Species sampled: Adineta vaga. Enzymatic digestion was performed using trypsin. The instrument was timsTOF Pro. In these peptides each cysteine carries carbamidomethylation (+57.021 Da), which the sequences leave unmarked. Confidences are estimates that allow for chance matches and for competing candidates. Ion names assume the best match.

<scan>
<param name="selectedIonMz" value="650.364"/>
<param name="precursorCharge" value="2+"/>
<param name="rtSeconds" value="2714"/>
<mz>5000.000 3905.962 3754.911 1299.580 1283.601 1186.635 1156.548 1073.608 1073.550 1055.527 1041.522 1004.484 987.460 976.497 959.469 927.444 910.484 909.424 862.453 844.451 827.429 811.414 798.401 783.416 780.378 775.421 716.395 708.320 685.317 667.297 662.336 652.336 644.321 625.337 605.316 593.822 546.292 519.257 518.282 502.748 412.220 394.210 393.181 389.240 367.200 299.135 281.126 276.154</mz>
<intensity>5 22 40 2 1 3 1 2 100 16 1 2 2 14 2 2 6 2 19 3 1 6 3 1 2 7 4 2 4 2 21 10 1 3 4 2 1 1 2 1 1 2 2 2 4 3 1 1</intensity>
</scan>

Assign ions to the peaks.
- y2, 276.15
- int PNS-H2O, 281.13
- int PNS, 299.14
- y3, 389.24
- int IPNS, 412.22
- y4, 518.28
- y11^2, 593.82
- y5, 605.32
- y6-H2O, 644.32
- y6, 662.34
- y7, 775.42
- y8-H2O, 844.45
- y8, 862.45
- y9-NH3, 959.47
- y9, 976.50
- y10, 1073.55
- y11, 1186.64

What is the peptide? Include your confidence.
* LIPNSIGSEIEK | 99%

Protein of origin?
Small ribosomal subunit protein eS1 (EDS130_LOCUS25628, A0A814WRY6, Adineta ricciae), residues 190 to 201 (not unique: other genes encoding it, 4).

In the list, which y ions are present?
y2, y3, y4, y5, y6, y7, y8, y9, y10 and y11.

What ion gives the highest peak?
Peak m/z 1073.550 -> y10: the last 10 residues (PNSIGSEIEK), charge 1+.